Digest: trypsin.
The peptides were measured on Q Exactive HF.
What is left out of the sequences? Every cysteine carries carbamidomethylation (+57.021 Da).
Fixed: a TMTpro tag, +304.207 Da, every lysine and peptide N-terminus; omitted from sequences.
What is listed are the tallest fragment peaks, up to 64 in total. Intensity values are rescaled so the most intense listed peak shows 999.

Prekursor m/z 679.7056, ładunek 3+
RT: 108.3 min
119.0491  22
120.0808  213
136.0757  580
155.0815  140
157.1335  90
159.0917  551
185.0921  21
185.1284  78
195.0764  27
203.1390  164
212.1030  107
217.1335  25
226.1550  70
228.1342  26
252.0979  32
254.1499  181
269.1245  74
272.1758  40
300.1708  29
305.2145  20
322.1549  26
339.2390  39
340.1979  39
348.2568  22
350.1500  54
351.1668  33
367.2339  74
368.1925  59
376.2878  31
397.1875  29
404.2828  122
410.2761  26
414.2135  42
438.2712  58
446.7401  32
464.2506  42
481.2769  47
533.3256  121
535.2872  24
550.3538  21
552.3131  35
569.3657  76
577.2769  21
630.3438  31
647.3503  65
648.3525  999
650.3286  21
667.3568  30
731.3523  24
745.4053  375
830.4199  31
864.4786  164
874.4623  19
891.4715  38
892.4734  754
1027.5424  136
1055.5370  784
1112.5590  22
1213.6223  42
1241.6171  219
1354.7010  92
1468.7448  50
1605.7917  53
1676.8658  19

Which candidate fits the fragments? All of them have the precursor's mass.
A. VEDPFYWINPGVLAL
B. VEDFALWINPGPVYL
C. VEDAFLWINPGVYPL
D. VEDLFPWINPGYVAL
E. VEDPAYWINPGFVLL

Answer: A (VEDPFYWINPGVLAL). Per candidate, the matched b and y ions number 11 for A, 3 for B, 3 for C, 4 for D and 4 for E.

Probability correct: 99%
What each peak is:
  120.0808 imm(F)
  136.0757 imm(Y)
  155.0815 PG internal
  159.0917 imm(W)
  185.1284 y2-H2O+
  203.1390 y2+
  212.1030 NP internal
  228.1342 IN internal
  254.1499 PGV internal
  269.1245 NPG internal
  272.1758 WI-CO internal
  300.1708 WI internal
  305.2145 whole tag
  322.1549 YW-CO internal
  350.1500 YW internal
  367.2339 PGVL internal
  368.1925 NPGV internal
  376.2878 a1+
  404.2828 b1+
  414.2135 WIN internal
  438.2712 PGVLA internal
  533.3256 b2+
  569.3657 y6+
  577.2769 YWIN internal
  630.3438 b3-H2O+
  648.3525 b3+
  745.4053 b4+
  864.4786 a5+
  874.4623 b5-H2O+
  892.4734 b5+
  1027.5424 a6+
  1055.5370 b6+
  1213.6223 a7+
  1241.6171 b7+
  1354.7010 b8+
  1468.7448 b9+
  1605.7917 b11-NH3+